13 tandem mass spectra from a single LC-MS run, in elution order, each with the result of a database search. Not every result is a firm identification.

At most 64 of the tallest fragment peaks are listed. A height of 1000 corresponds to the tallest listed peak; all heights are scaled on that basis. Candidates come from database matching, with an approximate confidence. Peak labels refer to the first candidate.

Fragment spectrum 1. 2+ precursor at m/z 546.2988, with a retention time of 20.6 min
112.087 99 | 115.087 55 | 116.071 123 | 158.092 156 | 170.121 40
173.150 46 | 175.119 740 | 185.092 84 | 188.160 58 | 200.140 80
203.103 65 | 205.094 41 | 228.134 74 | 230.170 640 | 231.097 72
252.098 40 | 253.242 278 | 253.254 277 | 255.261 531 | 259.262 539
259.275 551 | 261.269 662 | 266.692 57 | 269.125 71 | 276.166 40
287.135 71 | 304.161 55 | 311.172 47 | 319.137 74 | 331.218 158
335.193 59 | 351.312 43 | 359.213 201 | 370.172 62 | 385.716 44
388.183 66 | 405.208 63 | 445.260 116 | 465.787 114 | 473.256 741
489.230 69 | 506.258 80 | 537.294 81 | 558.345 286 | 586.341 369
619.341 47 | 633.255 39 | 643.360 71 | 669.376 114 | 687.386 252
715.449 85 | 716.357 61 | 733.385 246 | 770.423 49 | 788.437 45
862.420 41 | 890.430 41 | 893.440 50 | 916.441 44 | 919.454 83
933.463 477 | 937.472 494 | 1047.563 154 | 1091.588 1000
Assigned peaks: 175.119 is y1; 304.161 is y2; 405.208 is y3; 506.258 is y4; 619.341 is y5; 733.385 is y6; 359.213 is b1; 473.256 is b2; 586.341 is b3; 687.386 is b4; 788.437 is b5; 158.092 is y1-NH3; 287.135 is y2-NH3; 388.183 is y3-NH3; 489.230 is y4-NH3; 716.357 is y6-NH3; 669.376 is b4-H2O; 770.423 is b5-H2O; 331.218 is a1; 445.260 is a2; 558.345 is a3; 537.294 is precursor-H2O++; 1091.588 is precursor; 112.087 is imm. R-NH3; 230.170 is cleaved tag
Top hit: [TMT6plex]-ENITTER
ID confidence: very high, 99%
Bonds covered: 6 of 6 | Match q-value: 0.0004

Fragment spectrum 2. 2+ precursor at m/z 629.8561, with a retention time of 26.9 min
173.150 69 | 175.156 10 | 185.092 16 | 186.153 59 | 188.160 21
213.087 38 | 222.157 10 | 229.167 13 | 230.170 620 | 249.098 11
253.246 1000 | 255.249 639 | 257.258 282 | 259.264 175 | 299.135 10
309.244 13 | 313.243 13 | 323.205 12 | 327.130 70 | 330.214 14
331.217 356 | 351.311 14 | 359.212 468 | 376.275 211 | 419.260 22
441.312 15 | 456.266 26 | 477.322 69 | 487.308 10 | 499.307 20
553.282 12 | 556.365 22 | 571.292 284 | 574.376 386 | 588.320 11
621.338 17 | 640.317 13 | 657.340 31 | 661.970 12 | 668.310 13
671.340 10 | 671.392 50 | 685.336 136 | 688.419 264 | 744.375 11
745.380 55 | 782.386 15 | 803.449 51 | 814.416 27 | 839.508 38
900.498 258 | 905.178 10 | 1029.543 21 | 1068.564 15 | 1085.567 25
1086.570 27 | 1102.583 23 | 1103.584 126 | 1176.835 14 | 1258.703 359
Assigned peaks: 376.275 is y1; 477.322 is y2; 574.376 is y3; 688.419 is y4; 803.449 is y5; 900.498 is y6; 359.212 is b1; 456.266 is b2; 571.292 is b3; 685.336 is b4; 782.386 is b5; 556.365 is y3-H2O; 671.392 is y4-NH3; 553.282 is b3-H2O; 668.310 is b4-NH3; 331.217 is a1; 657.340 is a4; 621.338 is precursor-NH3++; 1258.703 is precursor; 327.130 is PDN internal; 230.170 is cleaved tag
Top hit: [TMT6plex]-EPDNPTK[TMT6plex]
ID confidence: very high, 99%
Bonds covered: 6 of 6 | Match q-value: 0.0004

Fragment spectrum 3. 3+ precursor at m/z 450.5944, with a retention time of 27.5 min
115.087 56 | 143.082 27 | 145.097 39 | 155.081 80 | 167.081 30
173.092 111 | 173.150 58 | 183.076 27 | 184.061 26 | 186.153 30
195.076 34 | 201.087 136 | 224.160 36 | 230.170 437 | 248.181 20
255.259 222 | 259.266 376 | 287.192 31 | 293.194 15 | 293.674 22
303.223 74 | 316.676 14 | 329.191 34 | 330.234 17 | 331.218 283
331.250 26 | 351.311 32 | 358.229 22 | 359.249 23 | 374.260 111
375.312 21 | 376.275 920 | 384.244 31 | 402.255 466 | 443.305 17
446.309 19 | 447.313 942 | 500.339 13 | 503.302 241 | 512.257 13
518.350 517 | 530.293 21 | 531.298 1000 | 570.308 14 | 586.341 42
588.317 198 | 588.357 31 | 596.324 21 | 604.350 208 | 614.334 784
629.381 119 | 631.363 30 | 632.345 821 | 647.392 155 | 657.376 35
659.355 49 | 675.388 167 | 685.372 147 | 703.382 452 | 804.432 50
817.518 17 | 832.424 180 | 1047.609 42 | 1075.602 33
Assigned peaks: 376.275 is y1; 447.313 is y2; 224.160 is y2++; 518.350 is y3; 647.392 is y4; 331.218 is b1; 402.255 is b2; 531.298 is b3; 632.345 is b4; 703.382 is b5; 832.424 is b6; 359.249 is y1-NH3; 500.339 is y3-H2O; 629.381 is y4-H2O; 384.244 is b2-H2O; 614.334 is b4-H2O; 685.372 is b5-H2O; 303.223 is a1; 374.260 is a2; 503.302 is a3; 604.350 is a4; 804.432 is a6; 675.388 is precursor++; 115.087 is AA-CO internal; 143.082 is AA internal; 145.097 is TA-CO internal; 155.081 is TA-H2O internal; 173.092 is TA internal; 183.076 is AE-H2O internal; 201.087 is AE internal; 230.170 is cleaved tag
Top hit: [TMT6plex]-TAETAEAAK[TMT6plex]
ID confidence: very high, 99%
Bonds covered: 8 of 8 | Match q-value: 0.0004

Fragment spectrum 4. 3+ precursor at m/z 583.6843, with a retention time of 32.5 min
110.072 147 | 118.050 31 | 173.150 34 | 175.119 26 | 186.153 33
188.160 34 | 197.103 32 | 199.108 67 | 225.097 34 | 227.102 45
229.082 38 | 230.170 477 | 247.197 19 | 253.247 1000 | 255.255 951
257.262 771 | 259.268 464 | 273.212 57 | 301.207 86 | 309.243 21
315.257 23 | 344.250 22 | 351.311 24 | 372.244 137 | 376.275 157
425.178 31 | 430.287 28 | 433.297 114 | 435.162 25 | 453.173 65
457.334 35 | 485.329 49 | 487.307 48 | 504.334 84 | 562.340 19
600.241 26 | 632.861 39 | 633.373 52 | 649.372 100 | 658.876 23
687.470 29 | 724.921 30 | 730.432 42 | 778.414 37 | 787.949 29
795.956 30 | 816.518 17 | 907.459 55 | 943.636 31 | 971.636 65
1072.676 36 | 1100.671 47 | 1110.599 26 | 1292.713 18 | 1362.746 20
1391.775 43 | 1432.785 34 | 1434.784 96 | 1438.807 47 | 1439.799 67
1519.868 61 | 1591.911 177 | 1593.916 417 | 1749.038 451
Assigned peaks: 376.275 is y1; 433.297 is y2; 562.340 is y3; 649.372 is y4; 778.414 is y5; 907.459 is y6; 632.861 is y7++; 724.921 is y9++; 301.207 is b1; 372.244 is b2; 485.329 is b3; 971.636 is b5; 1100.671 is b6; 658.876 is b8++; 273.212 is a1; 344.250 is a2; 457.334 is a3; 943.636 is a5; 1072.676 is a6; 1749.038 is precursor; 230.170 is cleaved tag
Top hit: [TMT6plex]-AAIK[TMT6plex]EESEGK[TMT6plex]
ID confidence: high, 90%
Bonds covered: 9 of 9 | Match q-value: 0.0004

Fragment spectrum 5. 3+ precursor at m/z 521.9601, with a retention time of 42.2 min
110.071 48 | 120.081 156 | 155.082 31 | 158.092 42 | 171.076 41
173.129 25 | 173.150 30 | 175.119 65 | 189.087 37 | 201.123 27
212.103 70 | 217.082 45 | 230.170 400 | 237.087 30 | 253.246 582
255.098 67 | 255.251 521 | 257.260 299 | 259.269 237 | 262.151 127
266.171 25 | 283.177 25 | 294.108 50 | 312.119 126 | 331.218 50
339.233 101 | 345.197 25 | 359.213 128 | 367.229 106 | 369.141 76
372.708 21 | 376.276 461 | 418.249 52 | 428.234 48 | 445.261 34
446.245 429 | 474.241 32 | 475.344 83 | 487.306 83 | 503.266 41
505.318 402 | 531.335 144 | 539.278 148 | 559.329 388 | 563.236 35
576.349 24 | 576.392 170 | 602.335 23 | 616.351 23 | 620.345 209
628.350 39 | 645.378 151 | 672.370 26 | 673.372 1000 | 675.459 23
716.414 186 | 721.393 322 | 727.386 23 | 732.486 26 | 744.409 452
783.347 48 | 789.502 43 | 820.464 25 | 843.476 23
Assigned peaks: 376.276 is y1; 505.318 is y2; 620.345 is y3; 721.393 is y4; 820.464 is y5; 359.213 is b1; 446.245 is b2; 559.329 is b3; 673.372 is b4; 744.409 is b5; 843.476 is b6; 487.306 is y2-H2O; 602.335 is y3-H2O; 428.234 is b2-H2O; 727.386 is b5-NH3; 331.218 is a1; 418.249 is a2; 531.335 is a3; 645.378 is a4; 716.414 is a5; 173.129 is SL-CO internal; 189.087 is TD-CO internal; 201.123 is SL internal; 217.082 is TD internal; 230.170 is cleaved tag
Top hit: [TMT6plex]-ESLNAVTDEK[TMT6plex]
ID confidence: very high, 99%
Bonds covered: 9 of 9 | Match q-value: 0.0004

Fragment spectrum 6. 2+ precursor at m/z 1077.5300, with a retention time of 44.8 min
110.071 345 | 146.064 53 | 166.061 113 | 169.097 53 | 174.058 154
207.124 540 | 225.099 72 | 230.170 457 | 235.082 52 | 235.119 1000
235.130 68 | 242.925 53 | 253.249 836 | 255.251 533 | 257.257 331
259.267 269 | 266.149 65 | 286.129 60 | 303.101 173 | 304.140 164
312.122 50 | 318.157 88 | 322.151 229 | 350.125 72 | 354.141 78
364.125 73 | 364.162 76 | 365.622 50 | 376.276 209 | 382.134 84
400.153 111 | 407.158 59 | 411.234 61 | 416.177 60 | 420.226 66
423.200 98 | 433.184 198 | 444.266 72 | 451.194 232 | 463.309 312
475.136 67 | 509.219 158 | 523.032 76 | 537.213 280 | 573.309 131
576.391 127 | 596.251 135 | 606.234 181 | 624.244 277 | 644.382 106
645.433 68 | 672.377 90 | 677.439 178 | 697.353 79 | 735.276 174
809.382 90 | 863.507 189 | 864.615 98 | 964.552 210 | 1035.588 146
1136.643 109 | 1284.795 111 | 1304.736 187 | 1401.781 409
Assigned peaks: 376.276 is y1; 463.309 is y2; 576.391 is y3; 677.439 is y4; 863.507 is y6; 964.552 is y7; 1035.588 is y8; 1136.643 is y9; 1304.736 is y11; 1401.781 is y12; 174.058 is b1; 303.101 is b2; 400.153 is b3; 537.213 is b4; 624.244 is b5; 606.234 is b5-H2O; 735.276 is b6-H2O; 146.064 is a1; 509.219 is a4; 596.251 is a5; 266.149 is PPA internal; 304.140 is PHS-H2O internal; 322.151 is PHS internal; 354.141 is HSE internal; 364.162 is EPH internal; 451.194 is EPHS internal; 110.071 is imm. H; 230.170 is cleaved tag
Top hit: [Acetyl]-MEPHSEPPATATGETISK[TMT6plex]
ID confidence: very high, 99%
Bonds covered: 15 of 17 | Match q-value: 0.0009

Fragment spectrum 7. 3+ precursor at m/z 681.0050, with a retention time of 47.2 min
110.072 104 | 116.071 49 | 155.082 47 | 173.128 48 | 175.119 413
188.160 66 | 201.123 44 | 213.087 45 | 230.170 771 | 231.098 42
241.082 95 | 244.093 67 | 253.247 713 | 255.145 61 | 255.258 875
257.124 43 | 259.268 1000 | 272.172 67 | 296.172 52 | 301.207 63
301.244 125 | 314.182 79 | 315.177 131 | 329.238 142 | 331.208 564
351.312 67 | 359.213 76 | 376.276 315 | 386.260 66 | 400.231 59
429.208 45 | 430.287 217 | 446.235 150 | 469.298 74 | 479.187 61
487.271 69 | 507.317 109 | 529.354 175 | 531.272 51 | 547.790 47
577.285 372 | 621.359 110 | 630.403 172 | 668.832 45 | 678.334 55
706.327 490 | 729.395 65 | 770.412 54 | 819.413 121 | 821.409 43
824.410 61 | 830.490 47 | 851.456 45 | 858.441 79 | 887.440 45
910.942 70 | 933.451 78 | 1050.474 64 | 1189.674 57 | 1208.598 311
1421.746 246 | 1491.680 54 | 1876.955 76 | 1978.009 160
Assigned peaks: 376.276 is y1; 507.317 is y2; 621.359 is y3; 851.456 is y5; 577.285 is b3; 706.327 is b4; 819.413 is b5; 933.451 is b6; 678.334 is a4; 230.170 is cleaved tag
Top hit: [TMT6plex]-TMDEINEQTENMK[TMT6plex]
ID confidence: very high, 99%
Bonds covered: 8 of 12 | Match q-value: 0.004

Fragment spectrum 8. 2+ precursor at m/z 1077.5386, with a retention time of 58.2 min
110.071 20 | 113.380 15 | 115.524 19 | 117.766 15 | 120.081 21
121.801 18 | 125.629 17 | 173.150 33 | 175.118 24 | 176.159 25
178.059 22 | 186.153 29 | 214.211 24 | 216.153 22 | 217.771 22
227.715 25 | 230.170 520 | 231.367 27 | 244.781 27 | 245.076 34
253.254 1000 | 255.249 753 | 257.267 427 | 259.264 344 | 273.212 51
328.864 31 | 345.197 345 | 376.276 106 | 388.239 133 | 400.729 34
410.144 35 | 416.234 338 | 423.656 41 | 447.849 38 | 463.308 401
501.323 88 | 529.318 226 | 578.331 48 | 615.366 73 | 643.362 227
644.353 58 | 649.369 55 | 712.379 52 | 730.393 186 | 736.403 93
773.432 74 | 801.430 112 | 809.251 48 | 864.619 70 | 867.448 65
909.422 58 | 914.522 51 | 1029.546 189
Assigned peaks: 376.276 is y1; 463.308 is y2; 578.331 is y3; 649.369 is y4; 736.403 is y5; 867.448 is y6; 345.197 is b1; 416.234 is b2; 529.318 is b3; 643.362 is b4; 730.393 is b5; 801.430 is b6; 914.522 is b7; 1029.546 is b8; 712.379 is b5-H2O; 388.239 is a2; 501.323 is a3; 615.366 is a4; 773.432 is a6; 230.170 is cleaved tag
Top hit: [TMT6plex]-DALNSALDEEMSADSK[TMT6plex]
ID confidence: very high, 99%
Bonds covered: 14 of 15 | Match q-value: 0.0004

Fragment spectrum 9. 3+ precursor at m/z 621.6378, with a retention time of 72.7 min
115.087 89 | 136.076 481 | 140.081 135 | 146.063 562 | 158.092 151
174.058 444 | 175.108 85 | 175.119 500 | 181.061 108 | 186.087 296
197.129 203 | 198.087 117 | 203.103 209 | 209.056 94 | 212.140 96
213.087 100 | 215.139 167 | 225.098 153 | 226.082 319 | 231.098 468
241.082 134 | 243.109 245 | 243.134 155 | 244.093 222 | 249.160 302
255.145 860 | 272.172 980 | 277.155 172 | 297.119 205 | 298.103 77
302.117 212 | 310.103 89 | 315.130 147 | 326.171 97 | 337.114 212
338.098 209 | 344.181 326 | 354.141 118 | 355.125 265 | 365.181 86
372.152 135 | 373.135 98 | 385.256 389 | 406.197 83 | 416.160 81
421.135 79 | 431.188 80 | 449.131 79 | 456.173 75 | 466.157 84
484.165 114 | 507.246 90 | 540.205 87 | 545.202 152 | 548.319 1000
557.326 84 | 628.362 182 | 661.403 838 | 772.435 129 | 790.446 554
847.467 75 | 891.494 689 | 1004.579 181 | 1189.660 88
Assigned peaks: 175.119 is y1; 272.172 is y2; 385.256 is y3; 548.319 is y4; 661.403 is y5; 790.446 is y6; 891.494 is y7; 1004.579 is y8; 1189.660 is y10; 174.058 is b1; 302.117 is b2; 416.160 is b3; 545.202 is b4; 158.092 is y1-NH3; 255.145 is y2-NH3; 772.435 is y6-H2O; 146.063 is a1; 186.087 is GQ internal; 197.129 is IT-H2O internal; 203.103 is TE-CO internal; 213.087 is TE-H2O internal; 215.139 is IT internal; 226.082 is NE-H2O internal; 231.098 is TE internal; 243.109 is QN internal; 243.134 is EL internal; 244.093 is NE internal; 249.160 is LY-CO internal; 277.155 is LY internal; 297.119 is EGQ-H2O internal; 315.130 is EGQ internal; 326.171 is ITE-H2O internal; 344.181 is ITE internal; 354.141 is QNE-H2O internal; 355.125 is NEE-H2O internal; 372.152 is QNE internal; 373.135 is NEE internal; 406.197 is ELY internal; 507.246 is TELY internal; 136.076 is imm. Y
Top hit: [Acetyl]-MQNEEGQITELYIPR
ID confidence: very high, 99%
Bonds covered: 13 of 14 | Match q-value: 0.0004

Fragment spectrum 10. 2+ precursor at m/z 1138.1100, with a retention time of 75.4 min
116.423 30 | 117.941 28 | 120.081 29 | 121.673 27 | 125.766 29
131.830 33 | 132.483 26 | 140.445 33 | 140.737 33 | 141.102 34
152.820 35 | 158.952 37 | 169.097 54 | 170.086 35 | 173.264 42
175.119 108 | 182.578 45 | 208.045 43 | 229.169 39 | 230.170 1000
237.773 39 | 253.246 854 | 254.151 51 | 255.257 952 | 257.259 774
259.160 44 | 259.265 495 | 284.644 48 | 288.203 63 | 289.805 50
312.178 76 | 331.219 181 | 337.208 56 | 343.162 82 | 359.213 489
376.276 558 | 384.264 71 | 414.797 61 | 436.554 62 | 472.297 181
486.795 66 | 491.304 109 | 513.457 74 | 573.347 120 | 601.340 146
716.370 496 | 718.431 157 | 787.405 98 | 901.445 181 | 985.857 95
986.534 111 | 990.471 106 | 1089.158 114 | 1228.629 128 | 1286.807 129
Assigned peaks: 376.276 is y1; 491.304 is y2; 718.431 is y4; 359.213 is b1; 472.297 is b2; 601.340 is b3; 716.370 is b4; 787.405 is b5; 901.445 is b7; 1228.629 is b10; 331.219 is a1; 573.347 is a3; 343.162 is DNL internal; 230.170 is cleaved tag
Top hit: [TMT6plex]-ELEDAGGLVDLTDNLDK[TMT6plex]
ID confidence: very high, 99%
Bonds covered: 10 of 16 | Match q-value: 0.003

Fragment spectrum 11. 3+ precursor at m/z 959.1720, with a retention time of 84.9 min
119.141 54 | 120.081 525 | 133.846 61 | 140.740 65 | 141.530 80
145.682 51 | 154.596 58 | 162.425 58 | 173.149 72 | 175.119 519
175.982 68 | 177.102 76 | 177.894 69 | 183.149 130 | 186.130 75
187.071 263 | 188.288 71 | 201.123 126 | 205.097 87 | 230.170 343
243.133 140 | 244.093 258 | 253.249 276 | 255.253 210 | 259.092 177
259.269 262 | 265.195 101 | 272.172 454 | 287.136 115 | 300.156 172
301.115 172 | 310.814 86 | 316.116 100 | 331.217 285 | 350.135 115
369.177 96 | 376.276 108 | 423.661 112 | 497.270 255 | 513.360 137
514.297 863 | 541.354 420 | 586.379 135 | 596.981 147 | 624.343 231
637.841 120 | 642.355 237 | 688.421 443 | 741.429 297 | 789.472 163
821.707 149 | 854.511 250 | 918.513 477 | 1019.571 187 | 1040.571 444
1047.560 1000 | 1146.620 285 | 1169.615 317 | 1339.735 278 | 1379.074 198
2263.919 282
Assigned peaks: 175.119 is y1; 514.297 is y4; 642.355 is y5; 741.429 is y6; 854.511 is y7; 1040.571 is y9; 1169.615 is y10; 1339.735 is y12; 331.217 is b1; 541.354 is b3; 688.421 is b4; 789.472 is b5; 918.513 is b6; 1047.560 is b7; 1146.620 is b8; 287.136 is y2-NH3; 497.270 is y4-NH3; 624.343 is y5-H2O; 513.360 is a3; 177.102 is FG-CO internal; 187.071 is GE internal; 205.097 is FG internal; 243.133 is IE internal; 244.093 is GGE internal; 259.092 is EE internal; 300.156 is EGI internal; 301.115 is GGEG internal; 316.116 is EGE internal; 120.081 is imm. F; 230.170 is cleaved tag
Top hit: [TMT6plex]-TPIFTEEVFGGEGIEGEIVQPIER
ID confidence: very high, 99%
Bonds covered: 15 of 23 | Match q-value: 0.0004

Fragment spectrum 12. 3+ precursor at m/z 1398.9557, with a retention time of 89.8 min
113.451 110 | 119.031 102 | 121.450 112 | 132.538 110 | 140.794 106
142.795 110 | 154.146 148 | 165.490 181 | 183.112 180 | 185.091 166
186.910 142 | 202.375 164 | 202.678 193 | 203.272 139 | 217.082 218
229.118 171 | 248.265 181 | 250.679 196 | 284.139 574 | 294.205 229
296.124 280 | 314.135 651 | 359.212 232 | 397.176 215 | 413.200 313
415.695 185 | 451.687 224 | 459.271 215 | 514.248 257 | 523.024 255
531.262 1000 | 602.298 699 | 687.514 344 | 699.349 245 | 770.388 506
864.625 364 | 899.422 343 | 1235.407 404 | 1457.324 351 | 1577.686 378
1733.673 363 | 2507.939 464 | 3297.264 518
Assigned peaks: 359.212 is b1; 531.262 is b3; 602.298 is b4; 699.349 is b5; 770.388 is b6; 899.422 is b7; 217.082 is y2-H2O; 296.124 is EPS-H2O internal; 314.135 is EPS internal; 413.200 is PSEV internal
Top hit: [TMT6plex]-EGDAPAEGAADSNESEGTVTEVFEPSEVIAENDPWTTD
ID confidence: low, 60%
Competing matches: another sequence or form (low, 40%)

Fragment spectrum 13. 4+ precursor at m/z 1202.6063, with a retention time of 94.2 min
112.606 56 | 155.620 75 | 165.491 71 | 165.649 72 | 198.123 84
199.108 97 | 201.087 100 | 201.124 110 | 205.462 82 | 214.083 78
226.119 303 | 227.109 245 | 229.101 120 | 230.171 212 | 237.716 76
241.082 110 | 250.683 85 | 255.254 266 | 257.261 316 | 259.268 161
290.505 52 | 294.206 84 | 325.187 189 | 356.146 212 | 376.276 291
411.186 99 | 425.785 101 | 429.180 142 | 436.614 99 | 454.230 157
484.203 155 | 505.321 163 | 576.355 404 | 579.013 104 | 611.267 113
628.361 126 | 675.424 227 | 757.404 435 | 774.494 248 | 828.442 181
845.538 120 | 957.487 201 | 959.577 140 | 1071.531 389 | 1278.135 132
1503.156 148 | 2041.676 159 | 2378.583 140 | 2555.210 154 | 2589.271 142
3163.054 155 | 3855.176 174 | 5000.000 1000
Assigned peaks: 376.276 is y1; 505.321 is y2; 576.355 is y3; 675.424 is y4; 774.494 is y5; 845.538 is y6; 959.577 is y7; 628.361 is b4; 757.404 is b5; 828.442 is b6; 957.487 is b7; 1071.531 is b8; 325.187 is PQV internal; 356.146 is EPE internal; 429.180 is PMAE internal; 454.230 is PQVE internal; 484.203 is PEEQ internal; 230.171 is cleaved tag
Top hit: [TMT6plex]-QGNVEAENLTVENPQVEETPMAEPEEQLAEEALNAVVAEK[TMT6plex]
ID confidence: high, 90%
Bonds covered: 12 of 39 | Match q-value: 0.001

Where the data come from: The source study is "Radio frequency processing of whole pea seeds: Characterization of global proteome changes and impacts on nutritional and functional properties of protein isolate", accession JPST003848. The sample was sourced from Lathyrus oleraceus subsp. oleraceus. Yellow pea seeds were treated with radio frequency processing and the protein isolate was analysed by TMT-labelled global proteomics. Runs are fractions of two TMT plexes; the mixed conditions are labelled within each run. Sample details: material: seed protein isolate. Protein cleavage by trypsin. The mass spectrometer was Q Exactive.